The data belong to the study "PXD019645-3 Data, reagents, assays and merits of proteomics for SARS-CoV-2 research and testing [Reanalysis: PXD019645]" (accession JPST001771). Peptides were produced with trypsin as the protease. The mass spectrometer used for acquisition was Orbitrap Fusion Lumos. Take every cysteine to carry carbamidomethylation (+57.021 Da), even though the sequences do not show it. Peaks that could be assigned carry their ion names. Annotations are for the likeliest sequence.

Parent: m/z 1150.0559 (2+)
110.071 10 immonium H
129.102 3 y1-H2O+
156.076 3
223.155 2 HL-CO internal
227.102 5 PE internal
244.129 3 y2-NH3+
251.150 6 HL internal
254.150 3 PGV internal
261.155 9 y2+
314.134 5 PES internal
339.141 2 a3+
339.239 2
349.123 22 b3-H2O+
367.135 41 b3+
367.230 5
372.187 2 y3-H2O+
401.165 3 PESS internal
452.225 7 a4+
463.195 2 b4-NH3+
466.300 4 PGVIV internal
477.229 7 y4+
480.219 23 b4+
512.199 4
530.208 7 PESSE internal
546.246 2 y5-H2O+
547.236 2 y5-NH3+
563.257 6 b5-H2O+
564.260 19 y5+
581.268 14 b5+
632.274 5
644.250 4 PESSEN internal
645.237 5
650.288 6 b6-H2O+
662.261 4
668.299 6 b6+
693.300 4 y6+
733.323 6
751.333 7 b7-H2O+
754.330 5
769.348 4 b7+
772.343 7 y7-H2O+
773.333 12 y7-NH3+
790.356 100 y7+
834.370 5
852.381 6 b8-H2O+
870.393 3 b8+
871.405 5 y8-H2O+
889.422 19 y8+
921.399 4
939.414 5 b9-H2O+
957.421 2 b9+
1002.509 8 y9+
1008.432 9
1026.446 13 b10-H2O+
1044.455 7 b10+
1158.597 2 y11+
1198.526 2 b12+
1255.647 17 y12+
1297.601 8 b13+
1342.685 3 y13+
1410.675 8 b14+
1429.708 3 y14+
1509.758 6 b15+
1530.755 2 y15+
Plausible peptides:
- NDHLTSTTSSPGVIVPESSENK (99%)
Mods: none
Formula: C95H155N27O39
Error: -0.1 ppm
Share of listed intensity explained: 89%
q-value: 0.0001
Stretches of unproven order: N1-H3, S19-E20, N21-K22